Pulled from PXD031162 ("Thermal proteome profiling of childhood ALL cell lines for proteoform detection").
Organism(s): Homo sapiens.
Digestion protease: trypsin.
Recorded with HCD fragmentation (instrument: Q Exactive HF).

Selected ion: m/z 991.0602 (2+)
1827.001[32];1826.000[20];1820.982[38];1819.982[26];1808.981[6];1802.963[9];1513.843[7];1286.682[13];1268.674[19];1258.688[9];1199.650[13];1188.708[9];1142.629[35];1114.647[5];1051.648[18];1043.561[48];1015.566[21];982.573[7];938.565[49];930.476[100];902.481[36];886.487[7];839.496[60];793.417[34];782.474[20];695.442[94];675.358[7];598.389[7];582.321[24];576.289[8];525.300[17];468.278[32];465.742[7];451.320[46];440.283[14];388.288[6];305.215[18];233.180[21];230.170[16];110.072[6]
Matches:
- [TMTpro]-YGGPNHIVGSPFK[TMTpro], confident
Mods: a TMTpro tag on the N-terminus and a TMTpro tag on K13 | Calculated mass: 1980.1078 Da | Precursor mass error: -1.0 ppm | Share of listed intensity explained: 79% | Bonds covered: 11 of 12 | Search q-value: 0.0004 | Protein's organism: Homo sapiens | Precursor neutral mass: 1980.106 Da | Order taken from the database: P4-N5
Assignments:
110.072,imm. H
305.215,intact tag
440.283,a1
451.320,y1
465.742,b6^2
468.278,b1
525.300,b2
582.321,b3
598.389,y2
695.442,y3
782.474,y4
793.417,b5
839.496,y5
902.481,a6
930.476,b6
938.565,y6
1015.566,a7
1043.561,b7
1051.648,y7
1142.629,b8
1188.708,y8
1199.650,b9
1258.688,a10
1268.674,b10-H2O
1286.682,b10
1513.843,y12